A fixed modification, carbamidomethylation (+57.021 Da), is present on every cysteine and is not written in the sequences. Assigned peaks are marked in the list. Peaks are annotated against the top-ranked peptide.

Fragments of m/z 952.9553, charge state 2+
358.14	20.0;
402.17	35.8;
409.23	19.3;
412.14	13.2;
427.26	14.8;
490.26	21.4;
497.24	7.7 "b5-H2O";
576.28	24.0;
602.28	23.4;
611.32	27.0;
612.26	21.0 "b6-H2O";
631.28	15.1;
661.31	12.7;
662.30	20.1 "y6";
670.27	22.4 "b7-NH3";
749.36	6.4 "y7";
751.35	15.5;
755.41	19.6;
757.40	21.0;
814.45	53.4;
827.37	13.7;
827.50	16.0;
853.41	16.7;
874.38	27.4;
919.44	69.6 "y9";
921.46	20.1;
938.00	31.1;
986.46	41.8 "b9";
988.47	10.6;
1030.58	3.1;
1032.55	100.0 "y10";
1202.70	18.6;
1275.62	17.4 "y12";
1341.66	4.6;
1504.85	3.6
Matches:
  SDQALDGWLGLSSDDGIR 90%
Mods: none
Calculated monoisotopic mass: 1903.8912 Da
Mass error: +2.6 ppm
Intensity explained: 38%
Source protein: Glycoside hydrolase family 3 (BKM63_11315, A0A1J7BU29)
Protein positions: 548-565
Protein's organism: Flavobacterium johnsoniae
Observed mass: 1903.896 Da

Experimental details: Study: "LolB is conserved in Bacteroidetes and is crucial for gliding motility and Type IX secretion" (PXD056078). The sample comes from Flavobacterium johnsoniae. The proteins underwent trypsin digestion. Analysis was carried out on timsTOF Pro.